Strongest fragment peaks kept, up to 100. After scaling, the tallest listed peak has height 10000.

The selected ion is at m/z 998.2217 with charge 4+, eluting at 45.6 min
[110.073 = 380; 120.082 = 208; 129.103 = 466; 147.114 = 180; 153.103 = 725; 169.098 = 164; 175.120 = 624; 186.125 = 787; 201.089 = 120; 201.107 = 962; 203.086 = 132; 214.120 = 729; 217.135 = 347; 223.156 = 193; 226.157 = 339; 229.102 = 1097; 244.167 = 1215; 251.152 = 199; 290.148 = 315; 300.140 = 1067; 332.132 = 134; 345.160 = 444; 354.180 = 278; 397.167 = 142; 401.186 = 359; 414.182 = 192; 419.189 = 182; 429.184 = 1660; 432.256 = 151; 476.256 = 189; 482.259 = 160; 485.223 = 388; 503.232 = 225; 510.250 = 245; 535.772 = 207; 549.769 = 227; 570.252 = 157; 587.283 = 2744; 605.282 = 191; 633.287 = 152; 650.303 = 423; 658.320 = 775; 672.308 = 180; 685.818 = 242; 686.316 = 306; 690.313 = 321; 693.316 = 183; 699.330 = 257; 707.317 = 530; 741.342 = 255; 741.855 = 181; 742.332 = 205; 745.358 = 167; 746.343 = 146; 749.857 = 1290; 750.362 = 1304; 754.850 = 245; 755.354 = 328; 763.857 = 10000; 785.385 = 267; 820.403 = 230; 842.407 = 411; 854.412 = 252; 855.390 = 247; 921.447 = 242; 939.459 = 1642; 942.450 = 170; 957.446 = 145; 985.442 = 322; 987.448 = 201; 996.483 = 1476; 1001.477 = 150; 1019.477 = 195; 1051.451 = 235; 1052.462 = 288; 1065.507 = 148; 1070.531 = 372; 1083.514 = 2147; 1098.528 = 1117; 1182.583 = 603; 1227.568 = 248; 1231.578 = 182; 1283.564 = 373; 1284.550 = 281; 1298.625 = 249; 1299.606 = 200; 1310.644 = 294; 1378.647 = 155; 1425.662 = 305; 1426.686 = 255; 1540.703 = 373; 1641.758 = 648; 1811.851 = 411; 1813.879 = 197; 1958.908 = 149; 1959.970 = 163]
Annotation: 175.12: y1; 290.15: y2; 419.19: y3; 587.28: y5; 658.32: y6; 745.36: y7; 842.41: y8; 939.46: y9; 996.48: y10; 1083.51: y11; 1182.58: y12; 1310.64: y13; 1425.66: y14; 1540.70: y15; 1641.76: y16; 1811.85: y18; 1958.91: y19; 401.19: y3-H2O; 570.25: y5-NH3; 921.45: y9-H2O; 1065.51: y11-H2O; 120.08: immonium F
Assignment: AFDPLKNQDEINKNVM(+15.99)SAFGLTDDQVSGPPSAPAEDR 90%
Formula: C170H265N47O62S | Protein: Protein TFG (TFG, Q92734) | Residues: 167-203

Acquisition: Sample: Homo sapiens. How were the ions fragmented? By HCD.